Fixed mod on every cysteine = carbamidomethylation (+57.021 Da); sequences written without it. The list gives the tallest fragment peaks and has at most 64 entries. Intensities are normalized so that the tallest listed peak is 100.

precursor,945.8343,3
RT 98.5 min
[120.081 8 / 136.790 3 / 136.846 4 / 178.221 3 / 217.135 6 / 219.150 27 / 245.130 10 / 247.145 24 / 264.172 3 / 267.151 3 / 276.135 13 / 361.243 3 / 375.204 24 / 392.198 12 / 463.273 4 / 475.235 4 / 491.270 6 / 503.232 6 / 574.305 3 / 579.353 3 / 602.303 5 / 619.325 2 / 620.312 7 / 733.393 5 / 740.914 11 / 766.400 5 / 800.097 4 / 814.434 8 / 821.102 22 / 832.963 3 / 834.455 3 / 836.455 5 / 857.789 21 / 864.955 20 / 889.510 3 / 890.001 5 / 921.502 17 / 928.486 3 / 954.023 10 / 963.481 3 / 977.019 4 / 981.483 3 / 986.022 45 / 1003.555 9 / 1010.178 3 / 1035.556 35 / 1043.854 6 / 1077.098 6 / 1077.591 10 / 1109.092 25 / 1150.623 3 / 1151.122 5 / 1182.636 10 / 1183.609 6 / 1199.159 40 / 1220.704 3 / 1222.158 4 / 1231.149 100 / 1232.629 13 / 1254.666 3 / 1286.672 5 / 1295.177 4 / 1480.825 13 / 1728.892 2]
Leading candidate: VFQPFFVELTM[Oxidation]PYSVIRGEAFTLK (confidence 99%)
PTMs: oxidation on M11
Calculated monoisotopic mass: 2834.4717 Da
Intensity explained: 78%
Source protein: Alpha-2-macroglobulin (A2M, Q7SIH1)
Organism: Bos taurus
Residues the ladder does not order: V1-F2, E8-L9, P12-Y13, S14-E19, A20-F21, T22-K24
Peak annotations:
[120.081 8 imm F / 136.790 3 n/a / 136.846 4 n/a / 178.221 3 n/a / 217.135 6 internal PF-28 / 219.150 27 a2 / 245.130 10 internal PF / 247.145 24 b2 / 264.172 3 n/a / 267.151 3 n/a / 276.135 13 internal FQ / 361.243 3 y3 / 375.204 24 b3 / 392.198 12 internal PFF / 463.273 4 n/a / 475.235 4 n/a / 491.270 6 internal PFFV / 503.232 6 n/a / 574.305 3 n/a / 579.353 3 y5 / 602.303 5 b5-17 / 619.325 2 b5 / 620.312 7 internal PFFVE / 733.393 5 internal PFFVEL / 740.914 11 y13^2+ / 766.400 5 b6 / 800.097 4 n/a / 814.434 8 y14^2+ / 821.102 22 y21^3+ / 832.963 3 n/a / 834.455 3 n/a / 836.455 5 n/a / 857.789 21 n/a / 864.955 20 y15^2+ / 889.510 3 n/a / 890.001 5 n/a / 921.502 17 n/a / 928.486 3 n/a / 954.023 10 y17-64^2+ / 963.481 3 n/a / 977.019 4 y17-18^2+ / 981.483 3 n/a / 986.022 45 y17^2+ / 1003.555 9 y18-64^2+ / 1010.178 3 n/a / 1035.556 35 y18^2+ / 1043.854 6 n/a / 1077.098 6 n/a / 1077.591 10 n/a / 1109.092 25 y19^2+ / 1150.623 3 y20-64^2+ / 1151.122 5 y20-64^2+ 13C / 1182.636 10 y20^2+ / 1183.609 6 n/a / 1199.159 40 y21-64^2+ / 1220.704 3 y11 / 1222.158 4 y21-18^2+ / 1231.149 100 y21^2+ / 1232.629 13 n/a / 1254.666 3 n/a / 1286.672 5 y22-17^2+ / 1295.177 4 y22^2+ / 1480.825 13 y13 / 1728.892 2 y15]

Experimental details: The sample was obtained from Mus musculus. Sample details: strain: MIN6; material: small extracellular vesicles from beta cells; treatment: pro-inflammatory cytokines. Digestion: trypsin. Spectra were recorded on Orbitrap Fusion Lumos using HCD fragmentation.